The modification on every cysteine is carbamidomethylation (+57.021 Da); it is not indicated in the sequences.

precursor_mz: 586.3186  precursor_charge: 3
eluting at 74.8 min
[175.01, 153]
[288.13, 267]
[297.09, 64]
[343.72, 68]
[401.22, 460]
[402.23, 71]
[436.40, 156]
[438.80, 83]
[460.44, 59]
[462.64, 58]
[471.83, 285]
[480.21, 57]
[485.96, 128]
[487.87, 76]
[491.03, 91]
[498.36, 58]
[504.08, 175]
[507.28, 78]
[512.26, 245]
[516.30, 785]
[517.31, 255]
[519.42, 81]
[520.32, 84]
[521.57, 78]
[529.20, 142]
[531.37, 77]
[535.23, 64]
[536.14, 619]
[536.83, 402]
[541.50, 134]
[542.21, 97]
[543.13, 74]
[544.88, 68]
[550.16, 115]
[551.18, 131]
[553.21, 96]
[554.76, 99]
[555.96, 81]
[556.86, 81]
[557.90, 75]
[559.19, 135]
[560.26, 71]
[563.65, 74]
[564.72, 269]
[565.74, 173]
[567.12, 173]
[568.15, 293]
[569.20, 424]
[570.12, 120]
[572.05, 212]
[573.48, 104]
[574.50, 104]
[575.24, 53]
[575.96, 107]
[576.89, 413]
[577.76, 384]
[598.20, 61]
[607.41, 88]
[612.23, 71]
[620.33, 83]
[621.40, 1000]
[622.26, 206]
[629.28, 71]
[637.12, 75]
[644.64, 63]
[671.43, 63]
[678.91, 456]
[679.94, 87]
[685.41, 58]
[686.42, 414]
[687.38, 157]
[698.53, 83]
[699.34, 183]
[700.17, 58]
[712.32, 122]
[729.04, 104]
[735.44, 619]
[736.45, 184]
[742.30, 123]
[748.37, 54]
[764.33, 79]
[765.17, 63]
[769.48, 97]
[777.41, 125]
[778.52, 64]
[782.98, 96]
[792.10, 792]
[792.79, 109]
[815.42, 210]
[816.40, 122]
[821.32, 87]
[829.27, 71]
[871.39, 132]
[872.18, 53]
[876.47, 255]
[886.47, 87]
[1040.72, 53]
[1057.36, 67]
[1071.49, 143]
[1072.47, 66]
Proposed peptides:
#1 TREELIEAEVADLLR [70%]
#2 TREELIEAEVADLIR [30%]
The I/L forms fit the peaks equally well.
Identified fragments for the leading candidate:
- 175.01: y1+
- 288.13: y2+
- 343.72: y6++
- 401.22: y3+
- 402.23: y3+ isotope
- 436.40: b7++
- 471.83: b8++
- 516.30: y4+
- 517.31: y4+ isotope
- 536.14: b9++
- 564.72: y10++
- 576.89: b10-H2O++
- 621.40: b11++ or y11++
- 629.28: b5+
- 678.91: b12++
- 686.42: y6+
- 687.38: y6+ isotope
- 735.44: b13++
- 742.30: b6+
- 782.98: b14-H2O++
- 792.10: b14++
- 815.42: y7+
- 816.40: y7+ isotope
- 871.39: b7+
- 886.47: y8+
- 1071.49: b9+
- 1072.47: b9+ isotope

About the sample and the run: The peptides result from digestion with trypsin. These are CID spectra. Fragment tolerance: 0.5 m/z.